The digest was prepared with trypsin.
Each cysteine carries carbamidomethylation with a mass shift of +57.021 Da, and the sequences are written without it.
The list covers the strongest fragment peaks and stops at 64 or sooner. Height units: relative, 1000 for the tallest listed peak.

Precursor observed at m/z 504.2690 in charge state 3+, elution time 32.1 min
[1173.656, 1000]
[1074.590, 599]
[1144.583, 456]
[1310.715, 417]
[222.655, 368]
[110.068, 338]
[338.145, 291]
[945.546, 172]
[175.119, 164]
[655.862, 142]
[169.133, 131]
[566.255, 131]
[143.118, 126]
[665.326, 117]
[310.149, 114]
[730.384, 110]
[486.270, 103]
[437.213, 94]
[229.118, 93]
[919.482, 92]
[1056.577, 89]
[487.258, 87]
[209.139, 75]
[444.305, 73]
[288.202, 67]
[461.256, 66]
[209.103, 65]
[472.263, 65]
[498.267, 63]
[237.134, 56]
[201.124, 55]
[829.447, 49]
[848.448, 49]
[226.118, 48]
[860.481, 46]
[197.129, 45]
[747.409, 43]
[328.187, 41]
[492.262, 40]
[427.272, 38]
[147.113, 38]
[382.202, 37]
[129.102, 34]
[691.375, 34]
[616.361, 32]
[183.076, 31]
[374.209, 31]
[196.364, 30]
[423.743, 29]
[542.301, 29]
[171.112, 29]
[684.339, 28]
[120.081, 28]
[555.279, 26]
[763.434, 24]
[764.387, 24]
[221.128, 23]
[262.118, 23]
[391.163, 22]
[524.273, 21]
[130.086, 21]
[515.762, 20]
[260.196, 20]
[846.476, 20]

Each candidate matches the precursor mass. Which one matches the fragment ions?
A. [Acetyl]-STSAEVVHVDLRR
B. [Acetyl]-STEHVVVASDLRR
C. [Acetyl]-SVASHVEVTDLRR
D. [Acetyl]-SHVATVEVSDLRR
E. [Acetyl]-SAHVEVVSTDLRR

(E)
Matched b and y fragment ions: 4 for A, 4 for B, 5 for C, 6 for D and 18 for E.

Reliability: 99%
What each peak is: {"175.119": "y1", "183.076": "b2-H2O", "201.124": "VE-CO internal", "209.103": "AH internal", "209.139": "HV-CO internal", "222.655": "y3 2+", "229.118": "VE internal", "237.134": "HV internal", "310.149": "a3", "328.187": "VEV internal", "338.145": "b3", "374.209": "y6 2+", "423.743": "y7 2+", "427.272": "y3-NH3", "437.213": "b4", "444.305": "y3", "461.256": "y12 3+", "498.267": "parent-H2O 3+", "542.301": "y4-NH3", "566.255": "b5", "655.862": "y11 2+", "665.326": "b6", "691.375": "y12 2+", "730.384": "y6-NH3", "747.409": "y6", "764.387": "b7", "829.447": "y7-NH3", "846.476": "y7", "945.546": "y8", "1056.577": "y9-H2O", "1074.590": "y9", "1173.656": "y10", "1310.715": "y11"}